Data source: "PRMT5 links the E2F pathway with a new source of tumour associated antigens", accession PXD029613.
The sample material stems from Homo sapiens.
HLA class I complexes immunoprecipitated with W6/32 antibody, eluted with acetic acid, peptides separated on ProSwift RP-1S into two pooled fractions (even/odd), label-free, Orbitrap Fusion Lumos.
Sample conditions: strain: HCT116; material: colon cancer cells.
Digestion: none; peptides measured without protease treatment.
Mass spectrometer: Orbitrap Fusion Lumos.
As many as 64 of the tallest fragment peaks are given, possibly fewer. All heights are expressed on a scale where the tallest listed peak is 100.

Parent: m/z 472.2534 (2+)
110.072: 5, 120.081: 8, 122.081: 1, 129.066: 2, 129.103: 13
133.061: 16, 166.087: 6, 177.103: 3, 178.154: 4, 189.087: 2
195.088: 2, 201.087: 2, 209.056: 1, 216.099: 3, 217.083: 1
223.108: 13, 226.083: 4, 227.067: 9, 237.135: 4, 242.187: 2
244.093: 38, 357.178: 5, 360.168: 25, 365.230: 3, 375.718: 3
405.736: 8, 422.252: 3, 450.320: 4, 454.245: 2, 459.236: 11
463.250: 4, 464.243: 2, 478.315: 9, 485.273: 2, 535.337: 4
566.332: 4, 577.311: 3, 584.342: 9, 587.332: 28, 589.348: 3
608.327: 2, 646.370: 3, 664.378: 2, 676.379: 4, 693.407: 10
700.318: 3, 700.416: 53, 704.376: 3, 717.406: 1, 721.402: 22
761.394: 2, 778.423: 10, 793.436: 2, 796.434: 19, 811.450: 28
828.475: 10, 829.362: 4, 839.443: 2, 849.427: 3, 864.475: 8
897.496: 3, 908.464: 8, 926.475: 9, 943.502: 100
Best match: DQLKVHGF
Confidence in the match: very high, 99%
Other candidates: nothing close
Elemental formula: C43H66N12O12
Theoretical neutral mass: 942.4923 Da
Intensity explained: 75%
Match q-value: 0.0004
Species: Homo sapiens
Explained peaks: 166.087 y1, 223.108 y2, 360.168 y3, 459.236 y4, 587.332 y5, 700.416 y6, 828.475 y7, 244.093 b2, 357.178 b3, 485.273 b4, 584.342 b5, 721.402 b6, 778.423 b7, 811.450 y7-NH3, 226.083 b2-H2O, 227.067 b2-NH3, 566.332 b5-H2O, 704.376 b6-NH3, 761.394 b7-NH3, 216.099 a2, 693.407 a6, 463.250 precursor-H2O++, 943.502 precursor, 195.088 HG internal, 237.135 VH internal, 242.187 LK internal, 365.230 KVH internal, 422.252 KVHG internal, 478.315 LKVH internal, 110.072 H immonium, 120.081 F immonium